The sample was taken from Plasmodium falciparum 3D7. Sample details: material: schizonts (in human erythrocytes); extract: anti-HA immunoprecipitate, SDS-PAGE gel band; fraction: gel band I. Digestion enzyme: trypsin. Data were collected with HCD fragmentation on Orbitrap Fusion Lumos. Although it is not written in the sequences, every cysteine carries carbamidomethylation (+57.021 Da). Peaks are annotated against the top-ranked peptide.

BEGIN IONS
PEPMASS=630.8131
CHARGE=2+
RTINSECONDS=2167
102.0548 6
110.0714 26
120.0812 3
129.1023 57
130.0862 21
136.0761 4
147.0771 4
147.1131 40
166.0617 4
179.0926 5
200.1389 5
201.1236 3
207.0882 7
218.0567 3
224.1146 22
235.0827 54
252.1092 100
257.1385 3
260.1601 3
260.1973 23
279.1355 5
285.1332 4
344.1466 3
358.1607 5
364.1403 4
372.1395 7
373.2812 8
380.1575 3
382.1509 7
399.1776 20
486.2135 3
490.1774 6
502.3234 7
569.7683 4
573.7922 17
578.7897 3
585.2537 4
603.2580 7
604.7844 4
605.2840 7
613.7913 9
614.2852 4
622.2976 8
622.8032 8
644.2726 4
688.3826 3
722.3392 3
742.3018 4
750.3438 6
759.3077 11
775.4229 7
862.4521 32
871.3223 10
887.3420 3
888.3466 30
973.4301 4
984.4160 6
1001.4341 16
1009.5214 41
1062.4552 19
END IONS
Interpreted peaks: 147.1131 is y1, 260.1973 is y2, 373.2812 is y3, 502.3234 is y4, 688.3826 is y6, 775.4229 is y7, 862.4521 is y8, 1009.5214 is y9, 573.7922 is y10^2+, 252.1092 is b2, 399.1776 is b3, 486.2135 is b4, 644.2726 is b6, 759.3077 is b7, 380.1575 is b7^2+, 888.3466 is b8, 1001.4341 is b9, 129.1023 is y1-H2O, 130.0862 is y1-NH3, 235.0827 is b2-NH3, 382.1509 is b3-NH3, 871.3223 is b8-NH3, 224.1146 is a2, 622.2976 is precursor-NH3^2+, 257.1385 is internal HF-CO, 285.1332 is internal HF, 358.1607 is internal DEL, 102.0548 is imm E, 110.0714 is imm H, 120.0812 is imm F, 622.8032 is precursor-NH3^2+ isotope
Interpretation: NHFSSADELIK
Match confidence: 99%
Chemical formula: C55H85N15O19
Calculated monoisotopic mass: 1259.6146 Da
Mass error: -2.4 ppm
Explained intensity: 80%
Bonds covered: 10 of 10
Protein match: Rhoptry-associated protein 2 (PF3D7_0501600, Q8I484)
Measured neutral mass: 1259.612 Da
Termini: one end was not made by the enzyme
Order not shown by the fragments: none